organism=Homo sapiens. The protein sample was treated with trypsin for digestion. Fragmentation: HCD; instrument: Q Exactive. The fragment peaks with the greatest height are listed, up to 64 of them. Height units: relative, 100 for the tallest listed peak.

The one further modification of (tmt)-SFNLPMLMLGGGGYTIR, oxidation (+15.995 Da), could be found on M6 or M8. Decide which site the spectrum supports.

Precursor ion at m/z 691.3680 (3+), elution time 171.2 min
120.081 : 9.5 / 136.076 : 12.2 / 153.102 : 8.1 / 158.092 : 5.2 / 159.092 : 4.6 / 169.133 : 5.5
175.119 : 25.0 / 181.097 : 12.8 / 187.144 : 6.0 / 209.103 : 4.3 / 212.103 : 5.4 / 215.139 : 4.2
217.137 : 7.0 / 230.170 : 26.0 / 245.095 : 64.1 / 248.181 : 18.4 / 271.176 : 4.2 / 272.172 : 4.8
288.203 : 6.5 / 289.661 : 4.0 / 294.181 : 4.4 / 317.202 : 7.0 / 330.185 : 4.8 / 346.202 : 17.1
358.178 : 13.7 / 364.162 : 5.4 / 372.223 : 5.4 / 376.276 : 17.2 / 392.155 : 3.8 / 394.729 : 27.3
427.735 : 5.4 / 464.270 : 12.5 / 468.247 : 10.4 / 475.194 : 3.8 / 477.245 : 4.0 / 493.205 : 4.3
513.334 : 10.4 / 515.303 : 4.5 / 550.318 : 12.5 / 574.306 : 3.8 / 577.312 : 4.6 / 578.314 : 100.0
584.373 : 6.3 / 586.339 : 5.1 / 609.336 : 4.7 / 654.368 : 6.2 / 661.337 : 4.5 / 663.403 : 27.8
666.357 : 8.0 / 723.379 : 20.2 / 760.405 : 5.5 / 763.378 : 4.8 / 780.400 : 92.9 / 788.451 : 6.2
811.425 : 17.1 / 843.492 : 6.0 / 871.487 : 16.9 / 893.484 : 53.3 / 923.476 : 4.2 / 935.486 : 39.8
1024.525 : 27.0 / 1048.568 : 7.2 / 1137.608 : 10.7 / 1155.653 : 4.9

The modified site is M6, giving (tmt)-SFNLPM(ox)LMLGGGGYTIR. Checked against b(6) at 935.486, y(10) at 1024.525 and y(11) at 1137.608: M6 fits, no fit for M8.

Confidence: high, 99%
Ions assigned:
120.081	imm. F
136.076	imm. Y
158.092	y(1)-17
175.119	y(1)
187.144	internal-TI-28
215.139	internal-TI
230.170	cleaved tag
245.095	internal-PM(ox)
271.176	y(2)-17
288.203	y(2)
317.202	b(1)
358.178	internal-LPM(ox)
372.223	y(3)-17
464.270	b(2)
550.318	a(3)
578.314	b(3)
609.336	y(5)
666.357	y(6)
723.379	y(7)
763.378	y(8)-17
780.400	y(8)
788.451	b(5)
871.487	b(6)-64
893.484	y(9)
935.486	b(6)
1024.525	y(10)
1048.568	b(7)
1137.608	y(11)